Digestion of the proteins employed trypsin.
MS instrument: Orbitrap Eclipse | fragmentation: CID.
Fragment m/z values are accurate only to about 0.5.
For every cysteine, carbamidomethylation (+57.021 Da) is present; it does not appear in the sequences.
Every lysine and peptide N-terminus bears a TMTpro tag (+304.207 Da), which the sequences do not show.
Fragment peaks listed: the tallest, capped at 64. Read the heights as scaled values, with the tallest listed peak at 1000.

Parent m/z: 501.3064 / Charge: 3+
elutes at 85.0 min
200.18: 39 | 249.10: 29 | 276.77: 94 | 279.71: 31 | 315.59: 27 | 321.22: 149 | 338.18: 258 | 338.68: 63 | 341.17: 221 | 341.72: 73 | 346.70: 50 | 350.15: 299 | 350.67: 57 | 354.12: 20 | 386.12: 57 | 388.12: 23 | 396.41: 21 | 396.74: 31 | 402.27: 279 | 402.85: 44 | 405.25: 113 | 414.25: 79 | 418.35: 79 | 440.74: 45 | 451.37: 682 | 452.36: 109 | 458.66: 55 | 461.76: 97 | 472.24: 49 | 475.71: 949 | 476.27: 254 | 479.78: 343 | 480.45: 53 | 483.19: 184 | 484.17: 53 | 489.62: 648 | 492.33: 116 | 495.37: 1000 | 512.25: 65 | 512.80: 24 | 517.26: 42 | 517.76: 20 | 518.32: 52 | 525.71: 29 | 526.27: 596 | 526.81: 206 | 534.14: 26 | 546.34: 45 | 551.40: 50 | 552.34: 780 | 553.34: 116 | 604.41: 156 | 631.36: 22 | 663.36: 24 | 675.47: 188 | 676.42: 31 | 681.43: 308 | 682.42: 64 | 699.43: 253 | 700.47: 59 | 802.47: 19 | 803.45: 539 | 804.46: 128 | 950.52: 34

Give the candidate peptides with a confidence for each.
IWAQFTK, probability 99%

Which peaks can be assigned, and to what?
276.77 → y2^2
338.18 → b3^2
350.15 → y3^2
402.27 → b4^2
405.25 → y4-H2O^2
414.25 → y4^2
418.35 → b1
451.37 → y1
452.36 → y1 M+1
475.71 → b5^2
495.37 → precursor-H2O^3
526.27 → b6^2
552.34 → y2
553.34 → y2 M+1
604.41 → b2
675.47 → b3
676.42 → b3 M+1
681.43 → y3-H2O
699.43 → y3
700.47 → y3 M+1
803.45 → b4
804.46 → b4 M+1
950.52 → b5